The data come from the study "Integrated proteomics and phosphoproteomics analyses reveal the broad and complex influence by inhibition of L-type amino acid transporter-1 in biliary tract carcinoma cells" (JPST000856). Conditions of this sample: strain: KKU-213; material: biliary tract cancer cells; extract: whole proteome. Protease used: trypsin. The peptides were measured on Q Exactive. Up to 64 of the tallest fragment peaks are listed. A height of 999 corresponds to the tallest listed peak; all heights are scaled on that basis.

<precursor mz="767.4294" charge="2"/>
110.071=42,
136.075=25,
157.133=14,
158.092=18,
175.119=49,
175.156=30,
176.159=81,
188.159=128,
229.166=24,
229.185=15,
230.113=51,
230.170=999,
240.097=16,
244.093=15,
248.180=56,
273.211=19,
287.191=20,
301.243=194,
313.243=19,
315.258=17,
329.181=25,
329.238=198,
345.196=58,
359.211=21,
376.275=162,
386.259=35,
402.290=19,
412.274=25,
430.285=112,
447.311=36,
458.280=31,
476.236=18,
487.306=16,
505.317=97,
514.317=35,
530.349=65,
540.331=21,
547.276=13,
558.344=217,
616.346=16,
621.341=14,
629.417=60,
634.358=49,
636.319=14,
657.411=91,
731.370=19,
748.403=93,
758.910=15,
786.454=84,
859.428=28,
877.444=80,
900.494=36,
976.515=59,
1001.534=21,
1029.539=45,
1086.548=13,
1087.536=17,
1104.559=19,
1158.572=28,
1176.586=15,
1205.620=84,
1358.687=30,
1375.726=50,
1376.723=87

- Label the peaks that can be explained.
    376.275 y1 +K[TMT6plex]
  505.317 y2 +E
  634.358 y3 +E
  748.403 y4 +N
  877.444 y5 +E
  976.515 y6 +V
  1205.620 y8 +TQ
  329.238 b1 +[TMT6plex]-V
  430.285 b2 +T
  558.344 b3 +Q
  657.411 b4 +V
  786.454 b5 +E
  900.494 b6 +N
  1029.539 b7 +E
  1158.572 b8 +E
  487.306 y2-H2O
  616.346 y3-H2O
  731.370 y4-NH3
  859.428 y5-H2O
  1087.536 y7-NH3
  412.274 b2-H2O
  540.331 b3-H2O
  301.243 a1
  402.290 a2
  530.349 a3
  629.417 a4
  758.910 precursor-NH3(2+)
  230.113 internal TQ
  244.093 internal EN
  329.181 internal TQV
  230.170 cleaved tag

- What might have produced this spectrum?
  [TMT6plex]-VTQVENEEK[TMT6plex] - 99%

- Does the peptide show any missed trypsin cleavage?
  Zero missed sites.

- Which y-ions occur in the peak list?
  y1, y2, y3, y4, y5, y6 and y8.

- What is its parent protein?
  Nuclear envelope integral membrane protein 1 (NEMP1, O14524), residues 95 to 103.

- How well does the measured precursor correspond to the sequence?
  Compared with the calculated m/z (767.4299), the error amounts to -0.6 ppm.